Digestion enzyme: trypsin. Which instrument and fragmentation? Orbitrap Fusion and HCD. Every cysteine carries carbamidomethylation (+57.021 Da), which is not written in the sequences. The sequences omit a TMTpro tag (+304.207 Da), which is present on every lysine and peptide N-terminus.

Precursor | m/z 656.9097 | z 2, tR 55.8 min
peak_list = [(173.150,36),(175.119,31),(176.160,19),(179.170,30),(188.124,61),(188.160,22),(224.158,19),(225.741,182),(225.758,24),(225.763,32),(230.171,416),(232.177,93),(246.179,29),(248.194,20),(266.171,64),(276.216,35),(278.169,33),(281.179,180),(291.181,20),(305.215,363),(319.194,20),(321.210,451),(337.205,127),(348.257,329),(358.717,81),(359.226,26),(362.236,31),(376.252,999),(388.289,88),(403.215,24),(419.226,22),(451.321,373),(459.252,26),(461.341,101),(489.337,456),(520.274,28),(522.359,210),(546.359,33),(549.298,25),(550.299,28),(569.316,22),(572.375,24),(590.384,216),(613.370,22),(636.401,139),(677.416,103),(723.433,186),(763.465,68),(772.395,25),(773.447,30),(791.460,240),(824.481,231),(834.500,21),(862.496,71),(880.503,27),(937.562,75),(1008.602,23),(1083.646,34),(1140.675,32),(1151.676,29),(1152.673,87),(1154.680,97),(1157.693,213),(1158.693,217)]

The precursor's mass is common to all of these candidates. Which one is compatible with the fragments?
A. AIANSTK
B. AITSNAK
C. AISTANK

Best fit: B

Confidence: confident
Fragment matches: 305.215 = tag ion, 348.257 = a1, 376.252 = b1, 451.321 = y1, 461.341 = a2, 489.337 = b2, 522.359 = y2, 572.375 = b3-H2O, 590.384 = b3, 636.401 = y3, 677.416 = b4, 723.433 = y4, 763.465 = a5, 773.447 = b5-H2O, 791.460 = b5, 824.481 = y5, 834.500 = a6, 862.496 = b6, 937.562 = y6